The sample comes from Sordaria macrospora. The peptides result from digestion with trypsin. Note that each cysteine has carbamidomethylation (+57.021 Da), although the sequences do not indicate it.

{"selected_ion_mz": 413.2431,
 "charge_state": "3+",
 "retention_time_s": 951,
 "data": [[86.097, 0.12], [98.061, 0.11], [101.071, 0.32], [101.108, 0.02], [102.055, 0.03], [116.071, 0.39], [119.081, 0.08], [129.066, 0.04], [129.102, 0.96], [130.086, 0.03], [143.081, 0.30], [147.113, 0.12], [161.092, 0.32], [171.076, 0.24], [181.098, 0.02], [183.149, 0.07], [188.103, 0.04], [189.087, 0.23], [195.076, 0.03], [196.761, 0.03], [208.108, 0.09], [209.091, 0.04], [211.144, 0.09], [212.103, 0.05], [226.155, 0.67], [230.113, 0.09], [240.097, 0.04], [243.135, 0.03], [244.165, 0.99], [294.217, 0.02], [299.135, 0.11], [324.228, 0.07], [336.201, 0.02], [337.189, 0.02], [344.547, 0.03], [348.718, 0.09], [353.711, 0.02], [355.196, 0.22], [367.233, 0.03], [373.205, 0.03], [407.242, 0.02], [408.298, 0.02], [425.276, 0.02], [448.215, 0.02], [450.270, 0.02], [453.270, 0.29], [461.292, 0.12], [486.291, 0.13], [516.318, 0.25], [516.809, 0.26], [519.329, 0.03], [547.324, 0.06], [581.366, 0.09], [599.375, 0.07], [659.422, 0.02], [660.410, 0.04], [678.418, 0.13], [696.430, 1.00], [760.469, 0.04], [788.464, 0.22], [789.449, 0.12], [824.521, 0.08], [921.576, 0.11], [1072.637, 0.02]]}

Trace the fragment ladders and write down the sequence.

The precursor at m/z 413.2431, charge 3+, has a neutral mass of 1236.707 Da.

Starting from water plus a proton (19.018), the y series reads from the C-terminus:
y1 147.113: +128.095 = K
y2 244.165: +97.052 = P
y3 373.205: +129.040 = E
y4 486.291: +113.086 = L/I
y5 599.375: +113.084 = L/I
y6 696.430: +97.055 = P
y7 824.521: +128.091 = K
y8 921.576: +97.055 = P
Intact peptide (MH+) less the final y ion: 316.14 = a gap that fits C(+57.02) + R (order open)

That gives {316.14}PKPLLEPK; these steps do not settle the rest. L stands for leucine or isoleucine, which have the same mass.

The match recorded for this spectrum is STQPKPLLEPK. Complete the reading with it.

316.14 = STQ (calculated 316.138)
Whole peptide: calculated 1236.708 Da, measured 1236.707.

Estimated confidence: very high
Peak labels: {"86.097": "immonium L/I", "101.071": "immonium Q", "101.108": "immonium K", "102.055": "immonium E", "129.102": "y_1-H2O", "130.086": "y_1-NH3", "147.113": "y_1", "161.092": "a_2", "171.076": "b_2-H2O", "183.149": "int PL-CO", "189.087": "b_2", "211.144": "int PL", "212.103": "int TQ-H2O", "226.155": "y_2-H2O", "230.113": "int TQ", "243.135": "int LE", "244.165": "y_2", "299.135": "b_3-H2O", "324.228": "int PLL", "348.718": "y_6²⁺", "355.196": "y_3-H2O", "373.205": "y_3", "407.242": "prec-H2O³⁺", "453.270": "int PLLE", "461.292": "y_8²⁺", "486.291": "y_4", "516.318": "y_9-H2O²⁺", "516.809": "y_9-NH3²⁺", "581.366": "y_5-H2O", "599.375": "y_5", "678.418": "y_6-H2O", "696.430": "y_6", "824.521": "y_7", "921.576": "y_8"}